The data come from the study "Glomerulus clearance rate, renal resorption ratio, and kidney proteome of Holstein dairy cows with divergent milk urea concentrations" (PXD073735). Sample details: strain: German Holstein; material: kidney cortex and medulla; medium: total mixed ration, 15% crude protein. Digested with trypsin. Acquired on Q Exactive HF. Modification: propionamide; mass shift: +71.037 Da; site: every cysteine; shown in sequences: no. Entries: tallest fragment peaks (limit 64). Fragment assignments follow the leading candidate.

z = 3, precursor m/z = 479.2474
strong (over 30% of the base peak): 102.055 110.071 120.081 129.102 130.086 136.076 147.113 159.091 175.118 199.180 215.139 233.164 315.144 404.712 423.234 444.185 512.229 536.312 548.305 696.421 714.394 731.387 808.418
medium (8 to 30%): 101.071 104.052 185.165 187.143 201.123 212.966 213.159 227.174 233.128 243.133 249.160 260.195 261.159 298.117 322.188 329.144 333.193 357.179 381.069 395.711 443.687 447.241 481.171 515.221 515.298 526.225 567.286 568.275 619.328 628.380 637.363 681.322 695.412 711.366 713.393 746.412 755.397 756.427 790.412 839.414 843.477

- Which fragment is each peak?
  101.071 (imm. Q), 102.055 (imm. E), 129.102 (y1-H2O), 130.086 (y1-NH3), 136.076 (imm. Y), 147.113 (y1), 159.091 (imm. W), 298.117 (b2-NH3), 315.144 (b2), 329.144 (internal-QEA), 395.711 (y7-H2O++), 404.712 (y7++), 444.185 (b3), 515.221 (b4), 548.305 (y5), 711.366 (y6), 790.412 (y7-H2O), 808.418 (y7)

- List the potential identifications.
  * WQEAIPYTQATK [0.99]